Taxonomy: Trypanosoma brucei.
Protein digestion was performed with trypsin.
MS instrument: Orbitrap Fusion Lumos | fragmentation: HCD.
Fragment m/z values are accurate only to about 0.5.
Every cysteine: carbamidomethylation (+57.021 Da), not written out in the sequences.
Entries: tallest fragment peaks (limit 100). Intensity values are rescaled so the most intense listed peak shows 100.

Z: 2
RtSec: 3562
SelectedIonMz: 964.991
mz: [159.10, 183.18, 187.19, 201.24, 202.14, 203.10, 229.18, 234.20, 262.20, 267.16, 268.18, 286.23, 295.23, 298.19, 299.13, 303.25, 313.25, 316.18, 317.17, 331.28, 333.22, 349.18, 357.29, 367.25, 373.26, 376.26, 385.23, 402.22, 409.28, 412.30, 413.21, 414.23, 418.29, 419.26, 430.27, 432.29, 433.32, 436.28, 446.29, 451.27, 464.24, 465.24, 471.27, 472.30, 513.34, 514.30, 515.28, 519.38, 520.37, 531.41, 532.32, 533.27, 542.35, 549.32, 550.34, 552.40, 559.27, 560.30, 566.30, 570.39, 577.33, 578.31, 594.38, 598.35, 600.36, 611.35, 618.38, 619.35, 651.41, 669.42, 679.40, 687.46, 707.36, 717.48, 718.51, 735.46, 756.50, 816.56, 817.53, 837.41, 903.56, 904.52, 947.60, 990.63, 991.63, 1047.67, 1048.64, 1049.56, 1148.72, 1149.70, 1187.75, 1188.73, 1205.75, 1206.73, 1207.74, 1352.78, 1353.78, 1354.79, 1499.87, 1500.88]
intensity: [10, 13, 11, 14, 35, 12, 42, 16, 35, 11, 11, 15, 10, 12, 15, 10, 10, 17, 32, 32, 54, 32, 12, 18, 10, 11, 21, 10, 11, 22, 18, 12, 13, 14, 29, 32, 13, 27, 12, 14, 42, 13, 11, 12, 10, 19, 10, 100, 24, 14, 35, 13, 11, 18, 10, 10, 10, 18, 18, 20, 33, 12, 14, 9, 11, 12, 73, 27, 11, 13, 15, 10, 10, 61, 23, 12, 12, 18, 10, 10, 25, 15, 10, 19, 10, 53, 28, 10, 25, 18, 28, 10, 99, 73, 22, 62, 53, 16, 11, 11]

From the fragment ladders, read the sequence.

The precursor ion (m/z 964.991, charge 2+) has a neutral mass of 1927.967 Da.

y ions: C-terminus first, starting mass water plus a proton (19.018):
y2 262.20: +243.18 = a gap, perhaps D + K/Q, or E + N, or G + W, or R + S
y3 333.22: +71.02 = A
y4 432.29: +99.07 = V
y5 519.38: +87.09 = S
y6 618.38: +99.00 = V
y7 717.48: +99.10 = V
y8 816.56: +99.08 = V
y9 903.56: +87.00 = S
y10 990.63: +87.07 = S
y11 1047.67: +57.04 = G
y12 1148.72: +101.05 = T
y13 1205.75: +57.03 = G
y14 1352.78: +147.03 = F
y15 1499.87: +147.09 = F
Between the last y ion and the whole peptide (MH+): 429.10 = a gap of unknown composition

The b series goes from the N-terminus, and its starting value is a proton (1.007):
b2 229.18: +228.17 = a gap, perhaps D + L/I, or E + V, or M + P, or N + N
b3 316.18: +87.00 = S
b4 430.27: +114.09 = N
b5 577.33: +147.06 = F

Partial sequence: <gap 228.17>SNFFGTGSSVVVSVA<gap 243.18>.

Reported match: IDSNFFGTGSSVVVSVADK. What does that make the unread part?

Gap 228.17 -> ID (228.111)
Gap 243.18 -> DK (243.122)
Whole peptide: calculated 1927.953 Da, measured 1927.967.

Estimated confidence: 99%
Ion assignments:
mz,ion
201.24,a2
229.18,b2
262.20,y2
298.19,b3-H2O
316.18,b3
333.22,y3
402.22,a4
412.30,b4-H2O
430.27,b4
432.29,y4
433.32,y4 isotope
519.38,y5
520.37,y5 isotope
549.32,a5
559.27,b5-H2O
560.30,b5-NH3
577.33,b5
578.31,b5 isotope
600.36,y6-H2O
618.38,y6
619.35,y6 isotope
707.36,b6-NH3
717.48,y7
718.51,y7 isotope
816.56,y8
817.53,y8 isotope
903.56,y9
904.52,y9 isotope
990.63,y10
991.63,y10 isotope
1047.67,y11
1048.64,y11 isotope
1148.72,y12
1149.70,y12 isotope
1205.75,y13
1206.73,y13 isotope
1352.78,y14
1353.78,y14 isotope
1499.87,y15
1500.88,y15 isotope